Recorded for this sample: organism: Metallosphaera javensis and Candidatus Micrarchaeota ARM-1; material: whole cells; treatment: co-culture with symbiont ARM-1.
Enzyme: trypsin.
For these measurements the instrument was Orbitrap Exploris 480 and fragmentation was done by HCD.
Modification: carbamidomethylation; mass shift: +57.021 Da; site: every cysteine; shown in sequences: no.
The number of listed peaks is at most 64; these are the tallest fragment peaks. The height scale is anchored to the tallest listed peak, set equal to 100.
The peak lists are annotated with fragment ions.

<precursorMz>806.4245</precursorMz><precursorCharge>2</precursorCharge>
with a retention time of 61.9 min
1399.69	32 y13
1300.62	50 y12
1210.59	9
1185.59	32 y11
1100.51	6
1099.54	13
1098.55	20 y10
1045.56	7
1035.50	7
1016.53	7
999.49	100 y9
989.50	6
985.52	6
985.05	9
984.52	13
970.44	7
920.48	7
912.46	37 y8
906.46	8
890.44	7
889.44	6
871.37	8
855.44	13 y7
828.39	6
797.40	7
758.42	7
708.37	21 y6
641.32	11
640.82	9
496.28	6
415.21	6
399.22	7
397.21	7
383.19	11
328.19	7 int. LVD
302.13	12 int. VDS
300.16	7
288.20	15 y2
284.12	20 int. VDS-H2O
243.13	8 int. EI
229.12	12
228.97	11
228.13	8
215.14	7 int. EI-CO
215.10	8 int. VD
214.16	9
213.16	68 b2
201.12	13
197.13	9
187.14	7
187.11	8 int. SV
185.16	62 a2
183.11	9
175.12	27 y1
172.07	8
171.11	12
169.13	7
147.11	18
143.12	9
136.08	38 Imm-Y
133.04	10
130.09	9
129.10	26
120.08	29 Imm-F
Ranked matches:
* VLVDSVSGFGAYEIR, probability 99%
Calculated mass: 1610.8304 Da
Error: +2.5 ppm
Share of listed intensity explained: 61%
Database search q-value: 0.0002
Observed mass: 1610.834 Da
Order taken from the database: V1-L2, G10-E13